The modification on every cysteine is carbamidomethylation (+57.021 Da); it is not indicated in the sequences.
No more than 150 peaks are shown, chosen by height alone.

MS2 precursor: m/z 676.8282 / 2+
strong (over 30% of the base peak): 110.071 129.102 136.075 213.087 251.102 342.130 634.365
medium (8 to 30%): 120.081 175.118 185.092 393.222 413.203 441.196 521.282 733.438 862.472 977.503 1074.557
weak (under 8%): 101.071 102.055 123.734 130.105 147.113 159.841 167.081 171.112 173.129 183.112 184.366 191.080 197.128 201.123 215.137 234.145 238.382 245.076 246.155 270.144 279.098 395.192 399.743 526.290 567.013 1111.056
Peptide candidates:
  DYPDEVLQFAR (99%)
Calculated mass: 1351.6408 Da
Intensity explained: 73%
Bond coverage: 9 of 10
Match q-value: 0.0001
Source protein: Semaphorin-3G (SEMA3G, Q9NS98)
Protein positions: 399-409
Protein's organism: Homo sapiens
Assignments:
imm Q: 101.071
imm E: 102.055
imm F: 120.081
imm Y: 136.075
y_1: 175.118
int PD-CO: 185.092
int PD: 213.087
int DE: 245.076
y_2: 246.155
a_2: 251.102
b_2: 279.098
int PDE: 342.130
y_3: 393.222
int PDEV: 441.196
y_4: 521.282
y_5: 634.365
y_6: 733.438
y_7: 862.472
y_8: 977.503
y_9: 1074.557

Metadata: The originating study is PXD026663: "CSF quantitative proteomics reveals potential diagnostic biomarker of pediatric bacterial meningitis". The biological material was derived from Homo sapiens. Recorded for this sample: material: cerebrospinal fluid. For digestion, trypsin was used. Analysis was carried out on Q Exactive. The software merged each recognised isotope cluster into one peak at charge 1.